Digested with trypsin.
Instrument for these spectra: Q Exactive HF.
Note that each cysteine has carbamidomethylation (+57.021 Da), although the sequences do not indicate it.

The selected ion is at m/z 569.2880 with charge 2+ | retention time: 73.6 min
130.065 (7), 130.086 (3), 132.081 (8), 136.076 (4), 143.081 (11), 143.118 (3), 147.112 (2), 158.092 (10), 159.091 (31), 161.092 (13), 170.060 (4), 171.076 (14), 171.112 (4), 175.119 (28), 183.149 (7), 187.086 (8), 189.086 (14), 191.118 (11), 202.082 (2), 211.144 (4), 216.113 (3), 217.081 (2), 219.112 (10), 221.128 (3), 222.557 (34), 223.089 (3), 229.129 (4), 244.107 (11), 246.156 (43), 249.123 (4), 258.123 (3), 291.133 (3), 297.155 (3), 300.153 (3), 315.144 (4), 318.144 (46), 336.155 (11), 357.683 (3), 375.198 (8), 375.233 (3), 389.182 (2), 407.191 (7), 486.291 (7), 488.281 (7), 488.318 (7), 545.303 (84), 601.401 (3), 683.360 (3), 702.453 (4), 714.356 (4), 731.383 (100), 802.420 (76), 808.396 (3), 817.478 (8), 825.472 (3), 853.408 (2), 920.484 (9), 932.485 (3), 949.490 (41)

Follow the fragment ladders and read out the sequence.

The neutral mass is 1136.561 Da for the 2+ precursor at m/z 569.2880.

y ions in order from the C-terminus, measured from water plus a proton (19.018):
y1 175.119: +156.101 = R
y2 246.156: +71.037 = A
y3 375.198: +129.042 = E
y4 488.281: +113.083 = L/I
y5 545.303: +57.022 = G
y6 731.383: +186.080 = W
y7 802.420: +71.037 = A
y8 949.490: +147.070 = F
Delta mass, final y ion to intact peptide (MH+): 188.08 = a gap that could be G + M, or S + T

Series: b; read from: N-terminus; start: a proton (1.007):
b2 189.086: +188.079 = a gap that could be G + M, or S + T
b3 336.155: +147.069 = F
b4 407.191: +71.036 = A

Putting the steps together: [188.079]FAWGLEAR. This is not a full sequence. Any L could be I.

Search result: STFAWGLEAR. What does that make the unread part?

ST accounts for the 188.079 gap (calc. 188.080).
Calculated mass 1136.561 Da; observed 1136.561 Da.

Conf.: firm
Ions assigned: 731.38 is y6+; 545.30 is y5+; 802.42 is y7+; 318.14 is b3-H2O+; 246.16 is y2+; 949.49 is y8+; 159.09 is imm(W); 175.12 is y1+; 171.08 is b2-H2O+; 189.09 is b2+; 161.09 is a2+; 191.12 is int. FA-CO; 336.16 is b3+; 244.11 is int. WG; 158.09 is y1-NH3+; 219.11 is int. FA; 375.20 is y3+; 407.19 is b4+; 488.28 is y4+; 229.13 is y2-NH3+; 315.14 is int. AWG; 171.11 is int. GL; 249.12 is int. TF; 714.36 is y6-NH3+; 357.68 is y6-NH3++; 216.11 is int. WG-CO; 258.12 is int. AW; 221.13 is int. TF-CO; 143.12 is int. GL-CO; 300.15 is int. GLE; 389.18 is b4-H2O+